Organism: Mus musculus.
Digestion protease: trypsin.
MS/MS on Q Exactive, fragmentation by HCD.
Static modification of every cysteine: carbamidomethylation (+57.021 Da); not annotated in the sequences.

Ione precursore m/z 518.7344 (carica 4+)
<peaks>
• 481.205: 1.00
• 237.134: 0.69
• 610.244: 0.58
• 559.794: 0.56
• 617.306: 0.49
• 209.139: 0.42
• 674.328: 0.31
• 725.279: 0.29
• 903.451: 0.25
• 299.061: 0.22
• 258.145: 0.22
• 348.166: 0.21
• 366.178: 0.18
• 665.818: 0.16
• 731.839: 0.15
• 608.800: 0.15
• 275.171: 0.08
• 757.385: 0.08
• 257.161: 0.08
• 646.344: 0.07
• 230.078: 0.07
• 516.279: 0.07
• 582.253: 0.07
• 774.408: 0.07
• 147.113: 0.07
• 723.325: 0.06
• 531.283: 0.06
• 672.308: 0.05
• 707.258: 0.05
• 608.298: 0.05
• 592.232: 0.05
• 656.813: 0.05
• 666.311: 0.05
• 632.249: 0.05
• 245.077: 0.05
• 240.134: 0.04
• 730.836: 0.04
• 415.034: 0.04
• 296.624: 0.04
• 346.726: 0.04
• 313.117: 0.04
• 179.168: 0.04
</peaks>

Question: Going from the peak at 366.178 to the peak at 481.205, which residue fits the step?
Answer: Gap: 115.027 | Match: aspartate (D) | Residue mass: 115.027

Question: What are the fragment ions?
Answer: y1 147.113; y2 275.171; y4 646.344; y5 774.408; y6 903.451; y7^2 516.279; y8^2 559.794; y9^2 617.306; y10^2 674.328; y11^2 731.839; b2 237.134; b3 366.178; b4 481.205; b5 610.244; b6 725.279; y2-H2O 257.161; y2-NH3 258.145; y5-NH3 757.385; y9-H2O^2 608.298; y9-NH3^2 608.800; y10-NH3^2 665.818; y11-NH3^2 723.325; b3-H2O 348.166; b5-H2O 592.232; b5-H2O^2 296.624; b6-H2O 707.258; a2 209.139; a5 582.253; int(DN) 230.078; int(ED) 245.077

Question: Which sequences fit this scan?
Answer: HVEDEDNDSKEQEK(+114.04)QK
Conf.: very high

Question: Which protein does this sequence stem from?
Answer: Ceramide kinase (Cerk, Q8K4Q7), residues 464 to 479.

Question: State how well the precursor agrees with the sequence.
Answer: m/z calculated: 518.7345. Resulting error: -0.3 ppm.